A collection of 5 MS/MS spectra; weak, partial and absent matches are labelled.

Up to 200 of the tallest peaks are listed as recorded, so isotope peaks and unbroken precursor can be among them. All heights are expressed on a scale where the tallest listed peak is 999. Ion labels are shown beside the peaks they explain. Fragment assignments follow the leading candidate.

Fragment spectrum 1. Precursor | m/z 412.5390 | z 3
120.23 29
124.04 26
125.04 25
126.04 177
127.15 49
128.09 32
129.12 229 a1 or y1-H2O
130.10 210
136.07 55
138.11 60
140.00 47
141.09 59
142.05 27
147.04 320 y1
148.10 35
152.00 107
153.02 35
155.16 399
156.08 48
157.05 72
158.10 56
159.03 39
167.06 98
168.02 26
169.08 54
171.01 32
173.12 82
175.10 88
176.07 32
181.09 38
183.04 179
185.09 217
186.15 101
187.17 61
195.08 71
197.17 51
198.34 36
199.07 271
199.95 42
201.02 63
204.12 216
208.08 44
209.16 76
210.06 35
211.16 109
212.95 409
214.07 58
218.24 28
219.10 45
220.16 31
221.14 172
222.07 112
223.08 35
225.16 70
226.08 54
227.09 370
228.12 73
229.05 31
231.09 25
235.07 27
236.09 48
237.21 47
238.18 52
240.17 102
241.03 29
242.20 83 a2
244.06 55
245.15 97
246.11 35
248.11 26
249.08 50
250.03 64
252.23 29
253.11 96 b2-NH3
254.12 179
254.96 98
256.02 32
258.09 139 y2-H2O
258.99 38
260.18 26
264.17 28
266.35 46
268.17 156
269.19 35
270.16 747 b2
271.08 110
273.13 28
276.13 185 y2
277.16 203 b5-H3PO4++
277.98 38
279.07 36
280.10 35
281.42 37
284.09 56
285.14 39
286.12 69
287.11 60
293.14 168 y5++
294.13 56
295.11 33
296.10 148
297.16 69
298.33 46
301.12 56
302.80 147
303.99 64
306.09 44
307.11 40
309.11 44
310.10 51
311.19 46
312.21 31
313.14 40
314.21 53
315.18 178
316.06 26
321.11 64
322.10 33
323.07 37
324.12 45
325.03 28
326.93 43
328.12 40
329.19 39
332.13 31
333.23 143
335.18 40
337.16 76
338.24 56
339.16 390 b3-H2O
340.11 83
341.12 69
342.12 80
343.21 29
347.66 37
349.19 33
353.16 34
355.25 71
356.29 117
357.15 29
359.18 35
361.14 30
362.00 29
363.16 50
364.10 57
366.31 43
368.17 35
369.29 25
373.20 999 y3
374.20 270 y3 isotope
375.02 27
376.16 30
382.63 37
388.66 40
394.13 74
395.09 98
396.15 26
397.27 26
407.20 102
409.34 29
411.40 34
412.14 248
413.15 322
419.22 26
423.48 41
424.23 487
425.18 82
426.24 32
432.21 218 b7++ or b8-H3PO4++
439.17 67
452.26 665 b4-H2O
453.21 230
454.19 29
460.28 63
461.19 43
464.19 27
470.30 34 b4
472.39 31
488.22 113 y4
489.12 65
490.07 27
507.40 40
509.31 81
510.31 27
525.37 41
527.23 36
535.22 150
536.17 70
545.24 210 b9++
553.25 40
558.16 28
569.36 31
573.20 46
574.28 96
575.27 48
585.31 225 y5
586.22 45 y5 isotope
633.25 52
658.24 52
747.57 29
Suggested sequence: RLSLT[Phospho]PDPEK
Estimated confidence: likely, 80%
Lower-ranked matches: RLS[Phospho]LTPDPEK [long shot, 20%]
The site of the modification is ambiguous.

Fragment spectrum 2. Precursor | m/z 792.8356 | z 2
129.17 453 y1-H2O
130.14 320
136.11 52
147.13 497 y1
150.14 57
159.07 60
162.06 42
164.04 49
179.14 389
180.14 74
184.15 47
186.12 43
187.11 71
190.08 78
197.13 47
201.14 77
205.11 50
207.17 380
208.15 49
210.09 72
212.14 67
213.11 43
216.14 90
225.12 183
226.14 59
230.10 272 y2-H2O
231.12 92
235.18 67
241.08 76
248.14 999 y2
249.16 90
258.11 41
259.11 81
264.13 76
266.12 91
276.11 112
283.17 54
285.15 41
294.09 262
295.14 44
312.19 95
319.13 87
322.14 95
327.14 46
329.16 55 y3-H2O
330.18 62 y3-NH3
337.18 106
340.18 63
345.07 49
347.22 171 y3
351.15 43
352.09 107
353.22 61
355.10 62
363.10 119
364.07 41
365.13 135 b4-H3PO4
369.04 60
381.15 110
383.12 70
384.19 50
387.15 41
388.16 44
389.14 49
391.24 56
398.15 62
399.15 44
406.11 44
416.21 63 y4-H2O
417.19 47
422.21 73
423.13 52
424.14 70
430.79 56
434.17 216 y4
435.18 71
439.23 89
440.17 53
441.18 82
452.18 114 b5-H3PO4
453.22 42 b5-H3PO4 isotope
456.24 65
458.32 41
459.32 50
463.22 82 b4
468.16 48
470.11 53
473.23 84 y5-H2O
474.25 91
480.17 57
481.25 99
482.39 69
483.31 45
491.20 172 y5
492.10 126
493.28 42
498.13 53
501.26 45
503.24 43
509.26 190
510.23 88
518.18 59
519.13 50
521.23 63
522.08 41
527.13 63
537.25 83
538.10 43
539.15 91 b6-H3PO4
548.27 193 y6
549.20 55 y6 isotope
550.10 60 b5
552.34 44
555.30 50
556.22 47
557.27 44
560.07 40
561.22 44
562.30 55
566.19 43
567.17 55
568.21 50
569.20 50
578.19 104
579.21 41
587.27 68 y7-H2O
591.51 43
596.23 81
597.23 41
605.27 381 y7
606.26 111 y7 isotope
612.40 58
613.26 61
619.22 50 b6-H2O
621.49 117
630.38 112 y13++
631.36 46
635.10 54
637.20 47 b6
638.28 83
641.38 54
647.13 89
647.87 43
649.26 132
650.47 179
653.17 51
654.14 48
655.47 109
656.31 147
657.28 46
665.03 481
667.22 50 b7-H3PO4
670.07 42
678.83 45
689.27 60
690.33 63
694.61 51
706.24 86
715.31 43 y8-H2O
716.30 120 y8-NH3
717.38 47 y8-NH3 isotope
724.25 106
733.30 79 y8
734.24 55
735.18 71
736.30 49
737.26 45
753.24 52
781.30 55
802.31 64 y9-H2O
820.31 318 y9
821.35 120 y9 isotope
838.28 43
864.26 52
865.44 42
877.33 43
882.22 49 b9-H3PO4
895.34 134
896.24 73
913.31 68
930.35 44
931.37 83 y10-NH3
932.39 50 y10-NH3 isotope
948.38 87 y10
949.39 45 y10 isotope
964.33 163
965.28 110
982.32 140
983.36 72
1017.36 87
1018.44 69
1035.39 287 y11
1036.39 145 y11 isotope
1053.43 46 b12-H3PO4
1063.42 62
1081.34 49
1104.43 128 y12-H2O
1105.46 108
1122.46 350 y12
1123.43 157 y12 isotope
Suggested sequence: AS[Phospho]SHSSQSQGGGSVTK
Estimated confidence: toss-up, 50%
Lower-ranked matches: ASS[Phospho]HSSQSQGGGSVTK [toss-up, 45%]
The site of the modification is ambiguous.

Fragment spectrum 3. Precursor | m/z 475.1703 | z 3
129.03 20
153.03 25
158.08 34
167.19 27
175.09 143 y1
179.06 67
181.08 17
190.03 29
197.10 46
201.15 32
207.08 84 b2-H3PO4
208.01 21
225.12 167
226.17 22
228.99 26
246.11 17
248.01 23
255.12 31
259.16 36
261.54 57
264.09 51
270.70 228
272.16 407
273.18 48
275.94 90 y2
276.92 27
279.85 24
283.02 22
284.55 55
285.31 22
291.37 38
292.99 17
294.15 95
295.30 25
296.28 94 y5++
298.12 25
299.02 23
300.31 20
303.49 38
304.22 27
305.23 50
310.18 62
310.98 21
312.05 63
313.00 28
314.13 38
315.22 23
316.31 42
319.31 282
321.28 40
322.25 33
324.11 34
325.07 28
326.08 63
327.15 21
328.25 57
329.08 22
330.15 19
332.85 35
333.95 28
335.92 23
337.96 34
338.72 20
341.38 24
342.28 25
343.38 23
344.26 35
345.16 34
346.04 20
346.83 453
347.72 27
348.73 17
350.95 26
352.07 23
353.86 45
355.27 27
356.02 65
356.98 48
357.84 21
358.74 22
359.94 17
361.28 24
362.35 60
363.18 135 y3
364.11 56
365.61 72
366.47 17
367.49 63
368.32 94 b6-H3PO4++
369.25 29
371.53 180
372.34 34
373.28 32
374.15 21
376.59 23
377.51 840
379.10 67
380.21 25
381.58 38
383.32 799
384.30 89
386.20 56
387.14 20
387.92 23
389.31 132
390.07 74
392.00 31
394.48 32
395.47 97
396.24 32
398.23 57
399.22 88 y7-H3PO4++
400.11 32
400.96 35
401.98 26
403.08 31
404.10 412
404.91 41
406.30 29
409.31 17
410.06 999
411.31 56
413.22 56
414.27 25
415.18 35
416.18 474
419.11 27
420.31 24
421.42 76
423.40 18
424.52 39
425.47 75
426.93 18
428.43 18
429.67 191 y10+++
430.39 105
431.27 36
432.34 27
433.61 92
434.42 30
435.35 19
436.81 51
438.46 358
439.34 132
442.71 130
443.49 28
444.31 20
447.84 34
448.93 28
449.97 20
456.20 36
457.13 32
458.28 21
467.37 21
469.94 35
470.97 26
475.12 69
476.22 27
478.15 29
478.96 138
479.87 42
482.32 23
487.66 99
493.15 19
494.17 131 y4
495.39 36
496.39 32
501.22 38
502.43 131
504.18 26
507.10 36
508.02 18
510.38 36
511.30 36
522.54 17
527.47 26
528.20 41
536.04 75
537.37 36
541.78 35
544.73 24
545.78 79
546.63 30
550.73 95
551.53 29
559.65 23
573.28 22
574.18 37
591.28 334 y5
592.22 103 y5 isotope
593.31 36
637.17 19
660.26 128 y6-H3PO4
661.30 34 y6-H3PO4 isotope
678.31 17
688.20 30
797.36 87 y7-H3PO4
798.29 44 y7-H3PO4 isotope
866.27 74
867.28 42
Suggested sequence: HS[Phospho]HSHS[Phospho]PMSTR
Estimated confidence: likely, 65%
Lower-ranked matches: HSHS[Phospho]HS[Phospho]PMSTR [long shot, 35%]
The site of the modification is ambiguous.

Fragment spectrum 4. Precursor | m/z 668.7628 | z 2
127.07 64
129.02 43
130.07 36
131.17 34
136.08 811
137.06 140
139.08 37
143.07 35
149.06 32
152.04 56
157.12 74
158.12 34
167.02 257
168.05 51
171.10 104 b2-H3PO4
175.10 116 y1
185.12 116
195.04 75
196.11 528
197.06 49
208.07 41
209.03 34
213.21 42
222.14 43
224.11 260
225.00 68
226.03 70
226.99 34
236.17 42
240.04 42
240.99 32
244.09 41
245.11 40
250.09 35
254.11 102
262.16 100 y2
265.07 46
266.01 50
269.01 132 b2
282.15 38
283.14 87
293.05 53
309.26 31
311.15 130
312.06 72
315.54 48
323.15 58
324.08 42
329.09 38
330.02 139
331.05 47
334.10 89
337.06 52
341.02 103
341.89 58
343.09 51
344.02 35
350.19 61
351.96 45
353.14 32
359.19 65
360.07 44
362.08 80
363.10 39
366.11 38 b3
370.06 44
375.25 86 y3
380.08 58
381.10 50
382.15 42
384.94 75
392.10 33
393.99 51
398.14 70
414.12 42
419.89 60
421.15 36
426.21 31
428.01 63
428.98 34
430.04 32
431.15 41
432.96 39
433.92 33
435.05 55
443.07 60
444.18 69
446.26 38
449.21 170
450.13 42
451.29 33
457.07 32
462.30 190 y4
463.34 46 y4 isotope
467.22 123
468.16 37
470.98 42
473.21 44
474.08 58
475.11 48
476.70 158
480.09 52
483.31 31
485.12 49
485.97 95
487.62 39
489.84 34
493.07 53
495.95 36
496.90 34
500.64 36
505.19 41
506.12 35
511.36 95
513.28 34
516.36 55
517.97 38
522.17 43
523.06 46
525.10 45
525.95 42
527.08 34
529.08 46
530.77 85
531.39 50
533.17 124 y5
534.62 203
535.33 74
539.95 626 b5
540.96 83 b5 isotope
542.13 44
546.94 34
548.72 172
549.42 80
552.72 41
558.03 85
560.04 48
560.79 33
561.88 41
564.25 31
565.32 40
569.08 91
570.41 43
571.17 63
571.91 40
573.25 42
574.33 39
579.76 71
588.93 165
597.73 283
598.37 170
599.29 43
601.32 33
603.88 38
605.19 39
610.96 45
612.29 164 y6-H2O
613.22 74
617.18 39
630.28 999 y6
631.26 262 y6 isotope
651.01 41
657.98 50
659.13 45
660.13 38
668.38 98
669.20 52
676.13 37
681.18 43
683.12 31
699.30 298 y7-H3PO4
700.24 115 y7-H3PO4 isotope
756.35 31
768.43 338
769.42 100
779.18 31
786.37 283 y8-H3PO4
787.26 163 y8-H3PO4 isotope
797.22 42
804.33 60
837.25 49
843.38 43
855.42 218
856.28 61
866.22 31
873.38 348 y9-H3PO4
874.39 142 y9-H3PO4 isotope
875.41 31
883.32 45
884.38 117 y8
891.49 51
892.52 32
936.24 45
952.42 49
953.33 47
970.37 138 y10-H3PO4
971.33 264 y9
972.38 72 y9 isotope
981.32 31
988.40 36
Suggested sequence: TS[Phospho]PSSS[Phospho]PASLSR
Estimated confidence: likely, 80%
Lower-ranked matches: T[Phospho]SPSSS[Phospho]PASLSR [long shot, 10%]
The site of the modification is ambiguous.

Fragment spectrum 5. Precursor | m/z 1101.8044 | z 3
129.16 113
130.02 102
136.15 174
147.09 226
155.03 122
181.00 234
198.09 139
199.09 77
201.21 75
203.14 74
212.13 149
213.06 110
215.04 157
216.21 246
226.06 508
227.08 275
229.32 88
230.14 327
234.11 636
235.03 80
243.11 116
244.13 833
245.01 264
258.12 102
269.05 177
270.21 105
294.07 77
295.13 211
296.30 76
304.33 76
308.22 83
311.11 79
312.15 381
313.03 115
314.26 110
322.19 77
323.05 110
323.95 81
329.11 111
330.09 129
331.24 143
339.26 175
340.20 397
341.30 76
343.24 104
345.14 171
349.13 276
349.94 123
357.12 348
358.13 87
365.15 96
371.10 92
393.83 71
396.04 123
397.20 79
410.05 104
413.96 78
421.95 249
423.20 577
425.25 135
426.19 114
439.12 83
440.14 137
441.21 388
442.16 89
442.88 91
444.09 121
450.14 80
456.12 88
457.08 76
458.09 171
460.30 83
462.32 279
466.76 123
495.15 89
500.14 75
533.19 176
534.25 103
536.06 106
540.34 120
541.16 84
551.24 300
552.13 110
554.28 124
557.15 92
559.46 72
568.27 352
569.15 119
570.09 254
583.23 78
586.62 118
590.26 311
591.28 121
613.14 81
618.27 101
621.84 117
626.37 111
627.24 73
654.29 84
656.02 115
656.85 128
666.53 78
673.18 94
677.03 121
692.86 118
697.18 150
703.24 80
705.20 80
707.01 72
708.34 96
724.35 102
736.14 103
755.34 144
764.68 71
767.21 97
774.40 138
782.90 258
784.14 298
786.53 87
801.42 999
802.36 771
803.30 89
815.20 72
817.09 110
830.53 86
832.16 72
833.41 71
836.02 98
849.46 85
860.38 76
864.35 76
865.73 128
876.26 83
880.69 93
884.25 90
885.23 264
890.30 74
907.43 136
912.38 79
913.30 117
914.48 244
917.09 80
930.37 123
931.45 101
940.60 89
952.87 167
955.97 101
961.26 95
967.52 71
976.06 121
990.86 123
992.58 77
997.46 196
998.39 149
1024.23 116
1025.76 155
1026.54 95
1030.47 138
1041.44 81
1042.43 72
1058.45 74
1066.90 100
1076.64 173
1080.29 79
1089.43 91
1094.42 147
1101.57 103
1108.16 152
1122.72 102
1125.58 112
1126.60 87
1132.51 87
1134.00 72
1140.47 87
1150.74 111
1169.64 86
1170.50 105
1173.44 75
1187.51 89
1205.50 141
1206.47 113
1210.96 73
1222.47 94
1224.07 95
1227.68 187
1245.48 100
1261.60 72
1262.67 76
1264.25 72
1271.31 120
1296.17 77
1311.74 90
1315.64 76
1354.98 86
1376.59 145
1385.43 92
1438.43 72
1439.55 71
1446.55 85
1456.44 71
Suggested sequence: no confident match

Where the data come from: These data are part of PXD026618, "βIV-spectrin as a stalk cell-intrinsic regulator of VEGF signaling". The sample is from Mus musculus. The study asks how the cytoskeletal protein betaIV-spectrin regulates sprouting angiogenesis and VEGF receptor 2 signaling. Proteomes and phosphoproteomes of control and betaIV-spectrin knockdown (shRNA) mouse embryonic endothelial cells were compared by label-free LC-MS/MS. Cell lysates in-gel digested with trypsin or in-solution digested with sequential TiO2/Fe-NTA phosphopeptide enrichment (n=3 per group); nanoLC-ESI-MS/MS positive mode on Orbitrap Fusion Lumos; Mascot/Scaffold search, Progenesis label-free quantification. Recorded for this sample: material: endothelial cells; extract: phosphopeptide enrichment, TiO2. MS used: Orbitrap Fusion Lumos. Fragments were measured at unit resolution, so match them within 0.5 m/z.